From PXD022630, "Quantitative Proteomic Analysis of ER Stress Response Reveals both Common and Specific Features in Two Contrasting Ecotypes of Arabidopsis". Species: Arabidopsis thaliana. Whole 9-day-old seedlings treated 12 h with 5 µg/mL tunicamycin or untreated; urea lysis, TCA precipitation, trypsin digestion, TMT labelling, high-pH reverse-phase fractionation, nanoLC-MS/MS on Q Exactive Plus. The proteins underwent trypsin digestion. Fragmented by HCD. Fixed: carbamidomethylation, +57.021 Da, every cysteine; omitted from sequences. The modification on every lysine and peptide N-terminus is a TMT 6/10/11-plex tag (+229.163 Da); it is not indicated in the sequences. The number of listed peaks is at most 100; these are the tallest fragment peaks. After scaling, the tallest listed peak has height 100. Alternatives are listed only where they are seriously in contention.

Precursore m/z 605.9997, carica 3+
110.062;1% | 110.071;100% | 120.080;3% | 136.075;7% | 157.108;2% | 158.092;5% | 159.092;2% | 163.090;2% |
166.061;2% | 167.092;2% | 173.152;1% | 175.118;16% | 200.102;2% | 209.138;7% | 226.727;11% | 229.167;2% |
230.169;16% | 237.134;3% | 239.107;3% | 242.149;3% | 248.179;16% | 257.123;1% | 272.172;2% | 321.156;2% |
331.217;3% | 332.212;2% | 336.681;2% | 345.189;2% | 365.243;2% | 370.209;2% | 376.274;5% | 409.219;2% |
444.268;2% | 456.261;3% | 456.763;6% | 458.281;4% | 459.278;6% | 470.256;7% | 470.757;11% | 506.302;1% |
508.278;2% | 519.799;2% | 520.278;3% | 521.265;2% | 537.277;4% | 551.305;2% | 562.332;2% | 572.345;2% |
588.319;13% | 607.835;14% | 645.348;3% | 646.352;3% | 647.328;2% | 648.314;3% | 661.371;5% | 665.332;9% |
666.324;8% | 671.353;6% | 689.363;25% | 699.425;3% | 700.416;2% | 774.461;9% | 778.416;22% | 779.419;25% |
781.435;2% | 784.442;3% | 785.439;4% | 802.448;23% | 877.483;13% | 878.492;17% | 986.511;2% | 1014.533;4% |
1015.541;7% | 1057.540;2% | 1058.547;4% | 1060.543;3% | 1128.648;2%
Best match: TQETLHVLQQAYR, 99%
Mods: only the fixed ones | Chemical formula: C77[13C]4H131N22[15N]O24 | Theoretical neutral mass: 1814.9842 Da | Cleavages seen: 11 of 12
Labelled peaks:
  110.071 imm. H
  136.075 imm. Y
  157.108 y_1-H2O
  158.092 y_1-NH3
  175.118 y_1
  200.102 int. QA
  209.138 int. HV-CO
  230.169 cleaved tag
  237.134 int. HV
  242.149 int. LQ
  257.123 int. QQ
  321.156 y_2-NH3
  331.217 b_1
  370.209 int. LQQ
  409.219 y_3
  459.278 b_2
  470.256 b_6²⁺
  537.277 y_4
  588.319 b_3
  648.314 y_5-NH3
  661.371 a_4
  665.332 y_5
  666.324 y_5+i
  671.353 b_4-H2O
  689.363 b_4
  774.461 a_5
  778.416 y_6
  784.442 b_5-H2O
  802.448 b_5
  877.483 y_7
  1014.533 y_8